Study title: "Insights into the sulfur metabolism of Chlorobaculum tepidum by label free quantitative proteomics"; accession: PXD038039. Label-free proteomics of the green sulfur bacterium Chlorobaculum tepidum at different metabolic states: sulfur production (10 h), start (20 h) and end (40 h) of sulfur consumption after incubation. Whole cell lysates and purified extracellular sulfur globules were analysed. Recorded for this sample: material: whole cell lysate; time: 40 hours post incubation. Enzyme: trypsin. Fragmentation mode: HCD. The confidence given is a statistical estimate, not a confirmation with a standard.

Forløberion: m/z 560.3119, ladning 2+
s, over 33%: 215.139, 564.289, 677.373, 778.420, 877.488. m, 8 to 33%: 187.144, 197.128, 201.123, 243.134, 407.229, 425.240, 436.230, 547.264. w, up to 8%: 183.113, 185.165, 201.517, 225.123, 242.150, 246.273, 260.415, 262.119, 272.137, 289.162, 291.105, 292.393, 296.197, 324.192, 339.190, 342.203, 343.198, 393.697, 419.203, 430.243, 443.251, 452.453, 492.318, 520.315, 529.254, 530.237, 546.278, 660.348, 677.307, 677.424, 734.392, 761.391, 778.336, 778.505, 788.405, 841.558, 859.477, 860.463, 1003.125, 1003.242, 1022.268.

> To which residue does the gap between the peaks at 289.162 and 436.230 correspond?
The spacing comes out at 147.068. That corresponds to phenylalanine (F), residue mass 147.068.

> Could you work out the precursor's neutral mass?
The neutral mass is 1118.609 Da, from (m/z − 1.00728) × 2.

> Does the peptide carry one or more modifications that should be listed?
Modifications to report: none.

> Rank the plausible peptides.
1. EIVTIQFNR, firm

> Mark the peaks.
183.113: int VT-H2O; 201.123: int VT; 215.139: a2; 225.123: b2-H2O; 242.150: int IQ; 243.134: b2; 262.119: int FN; 272.137: y2-NH3; 289.162: y2; 324.192: b3-H2O; 339.190: y5 2+; 342.203: b3; 343.198: int TIQ; 419.203: y3-NH3; 425.240: b4-H2O; 430.243: y7-H2O 2+; 436.230: y3; 443.251: b4; 546.278: y4-H2O; 547.264: y4-NH3; 564.289: y4; 660.348: y5-NH3; 677.373: y5; 761.391: y6-NH3; 778.420: y6; 859.477: y7-H2O; 860.463: y7-NH3; 877.488: y7

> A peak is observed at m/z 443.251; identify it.
Peak m/z 443.251 -> b4: the first 4 residues (EIVT), charge 1+.

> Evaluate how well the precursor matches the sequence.
A theoretical m/z of 560.3115 puts the error at +0.7 ppm.

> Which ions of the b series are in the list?
b2, b3 and b4.

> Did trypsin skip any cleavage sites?
Missed sites: 0.